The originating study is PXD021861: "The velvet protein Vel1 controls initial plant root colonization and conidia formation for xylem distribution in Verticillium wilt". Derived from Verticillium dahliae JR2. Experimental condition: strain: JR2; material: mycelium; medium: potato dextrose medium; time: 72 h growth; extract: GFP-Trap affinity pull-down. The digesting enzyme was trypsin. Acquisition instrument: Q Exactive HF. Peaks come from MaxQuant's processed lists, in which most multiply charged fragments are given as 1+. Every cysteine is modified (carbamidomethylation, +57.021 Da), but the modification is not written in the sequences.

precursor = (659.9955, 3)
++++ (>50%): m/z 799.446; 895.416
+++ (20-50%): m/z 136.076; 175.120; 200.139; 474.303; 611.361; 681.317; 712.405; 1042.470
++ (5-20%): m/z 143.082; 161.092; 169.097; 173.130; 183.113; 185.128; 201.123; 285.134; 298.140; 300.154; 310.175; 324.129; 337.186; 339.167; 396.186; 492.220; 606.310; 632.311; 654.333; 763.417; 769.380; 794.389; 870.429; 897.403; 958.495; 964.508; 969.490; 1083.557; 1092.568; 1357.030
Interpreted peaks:
y1	175.120
y4	474.303
y5	611.361
y6	712.405
y7	799.446
y9	1083.557
b8	895.416
b9	1042.470
a2	161.092
prec-NH3³⁺	654.333
int(TV-CO)	173.130
int(TV-H2O)	183.113
int(TV)	201.123
int(FH)	285.134
Likeliest peptide: TSQLNTIDFHSTHTVVR plus a sodium ion in place of a proton (+21.982 Da), site not determined, 40%
Observed mass: 1976.965 Da